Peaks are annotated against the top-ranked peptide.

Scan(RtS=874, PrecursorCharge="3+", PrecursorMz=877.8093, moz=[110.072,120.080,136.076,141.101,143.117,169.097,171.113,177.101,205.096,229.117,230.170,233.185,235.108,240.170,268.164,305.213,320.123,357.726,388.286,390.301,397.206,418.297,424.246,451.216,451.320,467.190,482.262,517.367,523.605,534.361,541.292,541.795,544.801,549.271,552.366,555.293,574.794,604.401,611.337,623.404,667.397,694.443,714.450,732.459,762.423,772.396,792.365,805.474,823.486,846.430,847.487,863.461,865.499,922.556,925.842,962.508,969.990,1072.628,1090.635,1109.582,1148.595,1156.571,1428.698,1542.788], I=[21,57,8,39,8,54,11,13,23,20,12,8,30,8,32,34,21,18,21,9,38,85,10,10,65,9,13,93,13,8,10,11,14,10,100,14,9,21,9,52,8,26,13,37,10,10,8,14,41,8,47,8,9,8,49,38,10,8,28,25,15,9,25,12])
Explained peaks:
451.320,y1 +K(tmtpro)
552.366,y2 +T
623.404,y3 +A
694.443,y4 +A
823.486,y5 +E
922.556,y6 +V
1090.635,y8 +PA
418.297,b1 +(tmtpro)-L
517.367,b2 +V
604.401,b3 +S
732.459,b4 +Q
847.487,b5 +D
962.508,b6 +N(deam)
1109.582,b7 +F
1428.698,b10 +GFD
534.361,y2-H2O
805.474,y5-H2O
1072.628,y8-H2O
714.450,b4-H2O
1148.595,b8-H2O
390.301,a1
141.101,internal-PA-CO
143.117,internal-AV-CO
169.097,internal-PA
171.113,internal-AV
177.101,internal-FG-CO
205.096,internal-FG
229.117,internal-DL
268.164,internal-PAV
320.123,internal-N(deam)FG
397.206,internal-DLPA
467.190,internal-N(deam)FGF
120.080,immonium F
305.213,whole tag
Interpretation: (tmtpro)-LVSQDN(deam)FGFDLPAVEAATK(tmtpro) 0.99
Modifications: a TMTpro tag on the N-terminus, deamidation on N6 and a TMTpro tag on K19 | Theoretical neutral mass: 2630.4089 Da | Precursor error: -1.1 ppm | From protein: Spectrin beta chain, non-erythrocytic 1 (SPTBN1, Q01082) | Location: 444-462 | Organism: Homo sapiens | Neutral mass: 2630.406 Da | Order taken from the database: G8-D10, P12-A13

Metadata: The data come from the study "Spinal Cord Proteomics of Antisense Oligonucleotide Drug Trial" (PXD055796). Organism of origin: Homo sapiens. The sample: run type: fraction series; material: spinal cord tissue; extract: high-pH reversed-phase peptide fraction; fraction: 86. Cleaved with trypsin. Which instrument and fragmentation? Orbitrap Astral and HCD.